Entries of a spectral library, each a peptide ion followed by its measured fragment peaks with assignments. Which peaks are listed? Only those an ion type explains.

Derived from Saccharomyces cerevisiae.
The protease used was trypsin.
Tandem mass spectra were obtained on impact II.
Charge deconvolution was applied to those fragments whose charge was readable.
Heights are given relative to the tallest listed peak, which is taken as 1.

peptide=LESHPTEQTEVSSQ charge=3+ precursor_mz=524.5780
215.1426;0.116 (a2),216.1015;0.075 (y2-18),217.0833;0.127 (y2-17),231.0959;0.112 (int(TE)),234.1105;0.482 (y2),243.1350;0.092 (b2),303.1288;0.097 (y3-18),321.1407;0.211 (y3),
330.1652;0.062 (b3),336.1329;0.055 (int(ESH-18)),354.1394;0.042 (int(ESH)),420.2150;0.057 (y4),439.2313;0.071 (a4),467.2237;0.219 (b4),647.3188;0.052 (b6-18),660.8066;0.051 (b12-18^2),
665.3229;0.044 (b6),776.3474;0.048 (b7-18),794.3724;0.252 (b7),905.4036;0.076 (b8-17),922.4276;0.457 (b8),995.4791;0.131 (a9),1005.4663;1.000 (b9-18),1023.4768;0.562 (b9),
1124.5299;0.099 (a10),1134.5125;0.749 (b10-18),1152.5165;0.721 (b10),1233.5656;0.043 (b11-18),1338.6187;0.093 (b12)
Match confidence: 99%